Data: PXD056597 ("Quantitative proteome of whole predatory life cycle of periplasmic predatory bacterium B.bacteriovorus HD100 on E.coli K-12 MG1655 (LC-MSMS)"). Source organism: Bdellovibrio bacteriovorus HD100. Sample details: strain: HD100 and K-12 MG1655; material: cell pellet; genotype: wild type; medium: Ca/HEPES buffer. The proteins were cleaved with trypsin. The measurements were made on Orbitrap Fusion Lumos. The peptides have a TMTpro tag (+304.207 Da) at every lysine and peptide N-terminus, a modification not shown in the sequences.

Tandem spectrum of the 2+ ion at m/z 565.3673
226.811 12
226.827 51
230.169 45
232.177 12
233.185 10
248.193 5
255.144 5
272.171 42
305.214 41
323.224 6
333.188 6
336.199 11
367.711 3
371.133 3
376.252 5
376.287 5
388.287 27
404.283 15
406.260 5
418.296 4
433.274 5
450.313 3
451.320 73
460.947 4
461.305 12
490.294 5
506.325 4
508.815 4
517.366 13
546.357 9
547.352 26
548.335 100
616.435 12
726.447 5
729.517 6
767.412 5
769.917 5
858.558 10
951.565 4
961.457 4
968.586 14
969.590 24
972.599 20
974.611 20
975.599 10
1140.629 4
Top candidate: VIVLEPR, 75% / VLVLEPR, 20%
Measured neutral mass: 1128.720 Da
Peak identities (first sequence):
y2	272.171
cleaved tag	305.214
b1	404.283
b2	517.366
b3	616.435
b5	858.558
b4	729.517
y2-NH3	255.144
y6	726.447
a1	376.287